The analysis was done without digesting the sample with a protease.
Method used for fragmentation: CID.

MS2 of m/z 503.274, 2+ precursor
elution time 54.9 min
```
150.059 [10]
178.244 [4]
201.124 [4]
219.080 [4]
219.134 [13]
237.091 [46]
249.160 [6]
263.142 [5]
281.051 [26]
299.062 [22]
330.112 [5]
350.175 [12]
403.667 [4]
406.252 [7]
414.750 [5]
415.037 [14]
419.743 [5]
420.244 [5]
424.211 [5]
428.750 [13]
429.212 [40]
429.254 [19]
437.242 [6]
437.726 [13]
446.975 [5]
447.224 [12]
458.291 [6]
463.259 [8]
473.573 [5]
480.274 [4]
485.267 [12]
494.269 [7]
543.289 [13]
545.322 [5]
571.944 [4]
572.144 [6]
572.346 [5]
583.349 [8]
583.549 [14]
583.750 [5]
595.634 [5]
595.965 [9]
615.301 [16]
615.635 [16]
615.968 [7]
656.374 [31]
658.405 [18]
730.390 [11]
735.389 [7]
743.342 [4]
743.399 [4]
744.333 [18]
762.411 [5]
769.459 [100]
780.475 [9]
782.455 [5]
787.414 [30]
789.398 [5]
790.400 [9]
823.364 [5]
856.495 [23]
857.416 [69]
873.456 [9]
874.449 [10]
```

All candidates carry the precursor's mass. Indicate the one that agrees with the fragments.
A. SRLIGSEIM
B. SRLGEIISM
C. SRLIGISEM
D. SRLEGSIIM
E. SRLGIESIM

Answer: B

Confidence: strong
Runners-up: TSRTPLLSM (very weak)
Marked peaks under the best match:
| m/z | ion |
|---|---|
| 769.459 | b_7 |
| 237.091 | y_2 |
| 656.374 | b_6 |
| 856.495 | b_8 |
| 428.750 | b_8²⁺ |
| 543.289 | b_5 |
| 350.175 | y_3 |
| 150.059 | y_1 |
| 463.259 | y_4 |
| 494.269 | p-H2O²⁺ |
| 263.142 | b_5-H2O²⁺ |
| 762.411 | y_7 |
| 420.244 | b_8-H2O²⁺ isotope |
| 419.743 | b_8-H2O²⁺ |
| 219.080 | y_2-H2O |